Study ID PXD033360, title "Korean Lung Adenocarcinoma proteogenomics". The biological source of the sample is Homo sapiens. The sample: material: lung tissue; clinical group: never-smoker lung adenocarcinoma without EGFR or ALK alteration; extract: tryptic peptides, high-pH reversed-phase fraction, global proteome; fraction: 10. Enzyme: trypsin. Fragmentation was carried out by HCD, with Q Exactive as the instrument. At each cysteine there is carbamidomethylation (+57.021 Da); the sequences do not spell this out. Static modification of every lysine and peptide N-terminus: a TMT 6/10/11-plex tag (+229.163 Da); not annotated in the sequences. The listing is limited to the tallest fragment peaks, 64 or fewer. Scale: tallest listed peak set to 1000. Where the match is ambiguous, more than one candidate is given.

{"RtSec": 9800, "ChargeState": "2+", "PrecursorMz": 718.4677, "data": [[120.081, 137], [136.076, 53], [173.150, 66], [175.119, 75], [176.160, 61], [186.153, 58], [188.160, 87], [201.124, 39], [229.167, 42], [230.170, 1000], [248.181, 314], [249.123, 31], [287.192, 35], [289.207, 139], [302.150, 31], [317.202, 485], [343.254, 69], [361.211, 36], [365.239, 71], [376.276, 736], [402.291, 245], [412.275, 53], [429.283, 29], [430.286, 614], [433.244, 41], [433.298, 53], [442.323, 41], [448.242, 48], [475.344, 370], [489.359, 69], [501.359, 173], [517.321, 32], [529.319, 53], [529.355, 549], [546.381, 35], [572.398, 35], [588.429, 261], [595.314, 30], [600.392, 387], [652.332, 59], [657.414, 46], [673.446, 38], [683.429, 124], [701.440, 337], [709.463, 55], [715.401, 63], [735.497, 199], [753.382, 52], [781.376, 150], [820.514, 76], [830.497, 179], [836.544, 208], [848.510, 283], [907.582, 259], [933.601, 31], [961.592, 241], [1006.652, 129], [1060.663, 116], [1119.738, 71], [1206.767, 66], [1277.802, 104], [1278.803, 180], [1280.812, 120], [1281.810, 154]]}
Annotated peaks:
F immonium 120.081
whole tag 230.170
internal TF 249.123
a1 289.207
b1 317.202
y1 376.276
a2 402.291
b2-H2O 412.275
b2 430.286
internal ATFI 433.244
y2 475.344
a3 501.359
b3 529.355
a4 572.398
y3 588.429
b4 600.392
a5 673.446
b5-H2O 683.429
b5 701.440
p-H2O(2+) 709.463
y4 735.497
a6 820.514
b6-H2O 830.497
y5 836.544
b6 848.510
y6 907.582
a7 933.601
b7 961.592
y7 1006.652
b8 1060.663
y8 1119.738
Peptide matches:
1. SLVATFIVK (0.99)
Molecular formula: C63[13C]8H120N12[15N]2O16; Intensity explained: 76%; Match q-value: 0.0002; Protein's organism: Homo sapiens; Neutral mass: 1434.921 Da